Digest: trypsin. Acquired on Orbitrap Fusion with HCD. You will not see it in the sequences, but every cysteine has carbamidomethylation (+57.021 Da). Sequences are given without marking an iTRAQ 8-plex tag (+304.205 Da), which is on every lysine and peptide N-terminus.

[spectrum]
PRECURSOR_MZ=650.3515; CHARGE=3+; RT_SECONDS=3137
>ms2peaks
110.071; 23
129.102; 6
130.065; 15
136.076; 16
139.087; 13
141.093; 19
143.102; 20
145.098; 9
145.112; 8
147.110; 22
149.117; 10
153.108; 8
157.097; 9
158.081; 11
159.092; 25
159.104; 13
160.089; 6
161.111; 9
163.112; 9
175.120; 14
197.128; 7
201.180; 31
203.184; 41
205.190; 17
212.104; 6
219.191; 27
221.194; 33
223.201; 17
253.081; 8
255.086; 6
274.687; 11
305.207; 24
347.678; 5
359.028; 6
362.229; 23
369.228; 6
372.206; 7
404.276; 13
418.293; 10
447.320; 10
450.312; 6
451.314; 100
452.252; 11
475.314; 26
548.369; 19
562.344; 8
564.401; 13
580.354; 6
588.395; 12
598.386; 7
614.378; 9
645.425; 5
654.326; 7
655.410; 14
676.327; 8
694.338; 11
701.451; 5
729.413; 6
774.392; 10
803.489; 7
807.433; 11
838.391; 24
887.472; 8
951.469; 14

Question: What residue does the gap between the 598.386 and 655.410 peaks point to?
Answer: Between the peaks lies a gap of 57.024, matching glycine (G), for which the residue mass is 57.021.

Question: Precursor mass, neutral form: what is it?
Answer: 1948.033 Da = 3 × (m/z − 1.00728).

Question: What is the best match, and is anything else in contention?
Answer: M[+15.9949]QEELLTEGFK (0.99)

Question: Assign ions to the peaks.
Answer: 451.314 is y(1), 598.386 is y(2), 655.410 is y(3), 452.252 is b(1), 838.391 is b(4), 951.469 is b(5), 774.392 is b(4)-CH4SO, 887.472 is b(5)-CH4SO

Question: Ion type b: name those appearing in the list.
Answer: b1, b4 and b5.

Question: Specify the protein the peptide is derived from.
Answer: Guanylate binding protein 7 (GBP7, A0A0B8S081), residues 555 to 565.